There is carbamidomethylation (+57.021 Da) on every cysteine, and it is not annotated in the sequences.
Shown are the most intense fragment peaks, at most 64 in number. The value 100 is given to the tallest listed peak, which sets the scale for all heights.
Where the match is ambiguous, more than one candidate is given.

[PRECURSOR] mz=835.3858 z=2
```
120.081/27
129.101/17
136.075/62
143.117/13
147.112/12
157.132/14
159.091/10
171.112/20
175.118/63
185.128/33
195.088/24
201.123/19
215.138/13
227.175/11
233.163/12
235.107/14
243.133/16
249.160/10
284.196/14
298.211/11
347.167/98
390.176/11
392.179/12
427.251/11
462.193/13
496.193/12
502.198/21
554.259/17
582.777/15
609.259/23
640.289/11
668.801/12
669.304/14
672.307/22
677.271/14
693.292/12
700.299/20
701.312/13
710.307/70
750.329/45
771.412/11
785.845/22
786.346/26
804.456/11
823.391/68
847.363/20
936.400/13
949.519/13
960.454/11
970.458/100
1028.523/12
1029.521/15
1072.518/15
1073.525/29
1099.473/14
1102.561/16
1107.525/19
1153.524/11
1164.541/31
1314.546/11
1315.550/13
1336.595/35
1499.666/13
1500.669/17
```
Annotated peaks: 120.08 imm. F, 136.08 imm. Y, 143.12 a2, 171.11 b2, 175.12 y1, 195.09 int GH, 215.14 int IT, 235.11 int AY, 347.17 y3, 462.19 y4, 554.26 y9++, 582.78 y10++, 609.26 y5, 640.29 y11++, 668.80 y12++, 669.30 y12++ M+1, 672.31 a7, 693.29 y6-NH3, 700.30 b7, 710.31 y6, 750.33 y13++, 785.85 y14++, 786.35 y14++ M+1, 823.39 y7, 847.36 b8, 960.45 b9, 970.46 y8, 1107.53 y9, 1164.54 y10, 1336.60 y12, 1499.67 y13, 1500.67 y13 M+1
Top hit: VAYGDGHFITFDGDR
Assignment confidence: almost certain, 99%
Runners-up: none
Molecular formula: C75H104N20O24
Error: +2.3 ppm
Intensity explained: 68%
Backbone bonds with an ion: 13 of 14
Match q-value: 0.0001
Protein: Mucin-5B (MUC5B, Q9HC84)
Location: 896-910
Organism: Homo sapiens
Measured neutral mass: 1668.757 Da
Cleavage: one end was not made by the enzyme
Residues the ladder does not order: G13-D14

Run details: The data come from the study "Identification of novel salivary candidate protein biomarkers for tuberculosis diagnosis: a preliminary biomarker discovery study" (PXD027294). Organism(s): Homo sapiens. Recorded for this sample: material: saliva. Peptides were generated by digestion with trypsin. Note that the data were acquired on Q Exactive with HCD fragmentation.